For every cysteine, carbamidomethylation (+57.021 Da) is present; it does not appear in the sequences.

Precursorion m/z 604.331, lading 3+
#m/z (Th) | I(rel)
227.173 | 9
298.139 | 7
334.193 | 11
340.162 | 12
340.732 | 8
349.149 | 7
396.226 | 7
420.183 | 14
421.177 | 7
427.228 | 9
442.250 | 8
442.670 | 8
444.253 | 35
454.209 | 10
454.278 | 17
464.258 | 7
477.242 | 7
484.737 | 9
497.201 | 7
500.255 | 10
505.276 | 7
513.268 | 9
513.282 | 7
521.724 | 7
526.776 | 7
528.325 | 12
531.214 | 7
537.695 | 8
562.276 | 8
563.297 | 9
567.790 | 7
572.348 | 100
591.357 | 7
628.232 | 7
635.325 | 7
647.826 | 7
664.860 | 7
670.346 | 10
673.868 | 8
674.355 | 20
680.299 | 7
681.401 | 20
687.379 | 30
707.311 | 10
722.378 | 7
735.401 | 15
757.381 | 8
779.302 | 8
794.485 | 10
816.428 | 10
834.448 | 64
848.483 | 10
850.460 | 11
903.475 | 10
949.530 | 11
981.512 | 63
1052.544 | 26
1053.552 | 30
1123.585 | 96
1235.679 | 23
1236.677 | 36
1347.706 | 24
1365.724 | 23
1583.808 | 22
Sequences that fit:
* LLGYQLAAFFDKPTAR | 0.99
Modified residues: none
Share of listed intensity explained: 56%
Neutral mass: 1809.971 Da
Peaks accounted for: 227.173 b2; 349.149 internal GYQ; 427.228 y4-17; 444.253 y4; 526.776 y9^2; 572.348 y5; 670.346 y6-17; 673.868 y12-18^2; 674.355 y12-17^2; 687.379 y6; 816.428 y7-18; 834.448 y7; 981.512 y8; 1052.544 y9; 1053.552 y9+i; 1123.585 y10; 1236.677 y11; 1347.706 y12-17

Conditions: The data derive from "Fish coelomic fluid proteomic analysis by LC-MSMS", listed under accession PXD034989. Digestion protease: trypsin. Note that the instrument was timsTOF Pro.